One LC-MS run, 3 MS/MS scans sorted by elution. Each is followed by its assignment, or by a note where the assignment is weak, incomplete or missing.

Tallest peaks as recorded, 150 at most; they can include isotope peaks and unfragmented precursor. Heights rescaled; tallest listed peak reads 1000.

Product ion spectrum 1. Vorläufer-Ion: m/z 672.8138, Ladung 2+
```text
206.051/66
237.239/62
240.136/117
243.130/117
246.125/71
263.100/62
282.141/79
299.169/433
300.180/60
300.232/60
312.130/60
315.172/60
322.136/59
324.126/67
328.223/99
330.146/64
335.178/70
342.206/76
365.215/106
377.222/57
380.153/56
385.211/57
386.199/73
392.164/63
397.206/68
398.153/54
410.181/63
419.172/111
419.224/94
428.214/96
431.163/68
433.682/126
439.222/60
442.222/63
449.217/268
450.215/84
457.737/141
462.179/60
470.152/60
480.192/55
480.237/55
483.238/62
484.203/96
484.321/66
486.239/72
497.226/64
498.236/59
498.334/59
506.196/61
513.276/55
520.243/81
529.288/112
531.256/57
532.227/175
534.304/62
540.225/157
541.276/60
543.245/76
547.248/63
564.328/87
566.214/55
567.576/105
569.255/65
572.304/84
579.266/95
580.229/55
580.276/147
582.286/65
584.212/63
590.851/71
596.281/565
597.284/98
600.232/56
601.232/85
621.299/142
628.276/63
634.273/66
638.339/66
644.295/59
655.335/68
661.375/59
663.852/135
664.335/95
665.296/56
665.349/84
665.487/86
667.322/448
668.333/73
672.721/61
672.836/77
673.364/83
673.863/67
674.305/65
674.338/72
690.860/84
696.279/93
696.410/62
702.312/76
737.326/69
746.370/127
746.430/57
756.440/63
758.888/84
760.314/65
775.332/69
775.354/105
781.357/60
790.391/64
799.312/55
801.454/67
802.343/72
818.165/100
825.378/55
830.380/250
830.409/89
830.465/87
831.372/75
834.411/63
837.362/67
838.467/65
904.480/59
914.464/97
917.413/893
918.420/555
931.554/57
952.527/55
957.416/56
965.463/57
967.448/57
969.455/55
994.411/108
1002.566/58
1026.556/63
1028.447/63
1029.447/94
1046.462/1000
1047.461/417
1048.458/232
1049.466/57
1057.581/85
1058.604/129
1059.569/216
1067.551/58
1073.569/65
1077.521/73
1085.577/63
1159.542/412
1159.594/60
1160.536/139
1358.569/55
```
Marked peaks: y2 (335.178), y3 (449.217), y4 (596.281), y5 (667.322), y6 (830.380), y7 (917.413), y8 (1046.462), y9 (1159.542), y9 2+ (580.276), b3 (299.169), b4 (428.214), y4-NH3 (579.266), y8-H2O (1028.447), y8-NH3 (1029.447), b3-NH3 (282.141), y4 isotope (597.284), y7 isotope (918.420), y8 isotope (1047.461), y8 2nd isotope (1048.458), y8 3rd isotope (1049.466), y9 isotope (1160.536)
Match: NALESYAFNM[+57.0215]K [0.70]; alternatively other [0.30]

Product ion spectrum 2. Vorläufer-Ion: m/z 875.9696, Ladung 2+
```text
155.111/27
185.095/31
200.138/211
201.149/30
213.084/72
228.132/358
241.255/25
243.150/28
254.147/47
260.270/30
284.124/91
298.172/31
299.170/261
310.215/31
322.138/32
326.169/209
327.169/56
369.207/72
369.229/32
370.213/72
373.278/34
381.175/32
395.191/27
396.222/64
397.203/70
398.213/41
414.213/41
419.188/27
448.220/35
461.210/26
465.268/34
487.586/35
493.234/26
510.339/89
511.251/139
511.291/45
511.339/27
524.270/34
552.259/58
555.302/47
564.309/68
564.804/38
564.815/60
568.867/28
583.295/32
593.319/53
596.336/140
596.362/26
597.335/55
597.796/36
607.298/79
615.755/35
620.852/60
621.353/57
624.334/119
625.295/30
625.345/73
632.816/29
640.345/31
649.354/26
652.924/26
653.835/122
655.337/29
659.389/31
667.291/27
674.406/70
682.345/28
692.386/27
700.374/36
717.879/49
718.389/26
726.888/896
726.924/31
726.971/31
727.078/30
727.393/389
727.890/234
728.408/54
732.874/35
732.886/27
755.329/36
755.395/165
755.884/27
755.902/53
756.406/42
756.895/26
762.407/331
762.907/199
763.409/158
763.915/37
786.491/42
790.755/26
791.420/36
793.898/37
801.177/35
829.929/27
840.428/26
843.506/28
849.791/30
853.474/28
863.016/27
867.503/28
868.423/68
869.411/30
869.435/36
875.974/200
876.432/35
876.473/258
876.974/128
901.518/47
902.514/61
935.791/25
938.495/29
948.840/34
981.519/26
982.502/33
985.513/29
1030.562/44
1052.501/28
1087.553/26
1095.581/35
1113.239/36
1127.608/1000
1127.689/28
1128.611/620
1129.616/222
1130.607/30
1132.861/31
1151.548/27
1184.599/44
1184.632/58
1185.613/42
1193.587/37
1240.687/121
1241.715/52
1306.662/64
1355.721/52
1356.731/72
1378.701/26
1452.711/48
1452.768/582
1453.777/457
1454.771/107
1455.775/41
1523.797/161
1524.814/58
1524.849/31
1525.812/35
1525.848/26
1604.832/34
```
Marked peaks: y3 (373.278), y4 (510.339), y6 (786.491), y7 (901.518), y8 (1030.562), y9 (1127.608), y9 2+ (564.309), y10 (1240.687), y10 2+ (620.852), y11 (1355.721), y12 (1452.768), y12 2+ (726.888), y13 (1523.797), y13 2+ (762.407), b2 (228.132), b3 (299.170), b4 (396.222), b5 (511.251), b6 (624.334), b14 (1604.832), y9-H2O 2+ (555.302), y12-H2O 2+ (717.879), b5-H2O (493.234), a2 (200.138), a6 (596.336), precursor 2+ (875.974), int(APD) (284.124), int(PDL) (326.169), int(LYH) (414.213), int(PDLPED) (667.291), int(PDL) isotope (327.169), y4 isotope (511.339), y9 2+ isotope (564.815), a6 isotope (597.335), y10 2+ isotope (621.353), y13 2+ isotope (762.907), y13 2+ 2nd isotope (763.409), y13 2+ 3rd isotope (763.915), precursor 2+ isotope (876.473), precursor 2+ 2nd isotope (876.974), y9 isotope (1128.611), y9 2nd isotope (1129.616), y11 isotope (1356.731), y12 isotope (1453.777), y12 2nd isotope (1454.771), y12 3rd isotope (1455.775)
Match: [+57.0215]-GLAPDLPEDLYHLIK [0.70]; alternatively other [0.30]

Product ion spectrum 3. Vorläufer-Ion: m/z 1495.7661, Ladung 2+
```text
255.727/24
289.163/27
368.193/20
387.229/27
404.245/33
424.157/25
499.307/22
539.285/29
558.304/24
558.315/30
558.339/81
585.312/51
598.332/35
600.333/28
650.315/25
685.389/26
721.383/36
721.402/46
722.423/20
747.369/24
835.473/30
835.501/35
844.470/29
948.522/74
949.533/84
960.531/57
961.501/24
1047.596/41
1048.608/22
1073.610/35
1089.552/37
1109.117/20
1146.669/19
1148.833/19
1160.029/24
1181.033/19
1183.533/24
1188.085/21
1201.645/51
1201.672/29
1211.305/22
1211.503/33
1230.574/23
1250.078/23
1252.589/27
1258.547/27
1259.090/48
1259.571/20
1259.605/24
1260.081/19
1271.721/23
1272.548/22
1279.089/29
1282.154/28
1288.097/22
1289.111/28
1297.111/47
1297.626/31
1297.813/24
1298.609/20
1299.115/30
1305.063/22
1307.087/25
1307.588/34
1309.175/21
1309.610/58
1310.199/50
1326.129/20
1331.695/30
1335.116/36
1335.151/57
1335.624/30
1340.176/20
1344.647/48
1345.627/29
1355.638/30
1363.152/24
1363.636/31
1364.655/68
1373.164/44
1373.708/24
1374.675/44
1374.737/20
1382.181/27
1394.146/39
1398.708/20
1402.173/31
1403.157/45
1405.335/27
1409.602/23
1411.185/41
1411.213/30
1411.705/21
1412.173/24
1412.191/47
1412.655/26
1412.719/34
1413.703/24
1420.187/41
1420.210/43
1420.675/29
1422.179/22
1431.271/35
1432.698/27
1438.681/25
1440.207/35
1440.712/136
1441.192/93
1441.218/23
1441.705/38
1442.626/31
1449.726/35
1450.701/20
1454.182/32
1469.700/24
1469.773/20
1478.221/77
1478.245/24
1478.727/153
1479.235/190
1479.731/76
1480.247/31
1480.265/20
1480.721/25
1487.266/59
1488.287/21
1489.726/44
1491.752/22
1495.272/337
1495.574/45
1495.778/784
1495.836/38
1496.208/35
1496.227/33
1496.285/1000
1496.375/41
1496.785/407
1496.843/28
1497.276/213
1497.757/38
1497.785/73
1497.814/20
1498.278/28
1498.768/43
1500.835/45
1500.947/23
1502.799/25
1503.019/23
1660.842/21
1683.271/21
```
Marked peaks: y2 (289.163), y5 (558.339), y6 (721.402), y9 (948.522), y10 (1047.596), y11 (1146.669), y14 (1500.835), y15 (1660.842), y23 2+ (1309.175), y24 2+ (1373.708), b6 (747.369), b10 (1201.645), precursor-NH3 2+ (1487.266), precursor 2+ (1495.778), y9 isotope (949.533), y10 isotope (1048.608)
Match: LMEPIYLVEIQ[+0.9840]C[+57.0215]PEQVVGGIYGVLNR [0.30]; alternatively LMEPIYLVEIQC[+57.0215]PEQ[+0.9840]VVGGIYGVLNR [0.10]; alternatively LMEPIYLVEIQC[+57.0215]PEQVVGGIYGVLNR at M+1 [0.10]; alternatively other [0.50]

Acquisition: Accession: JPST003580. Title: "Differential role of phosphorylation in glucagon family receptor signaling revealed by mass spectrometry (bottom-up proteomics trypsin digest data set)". The specimen is from Homo sapiens. Digestion protease: trypsin.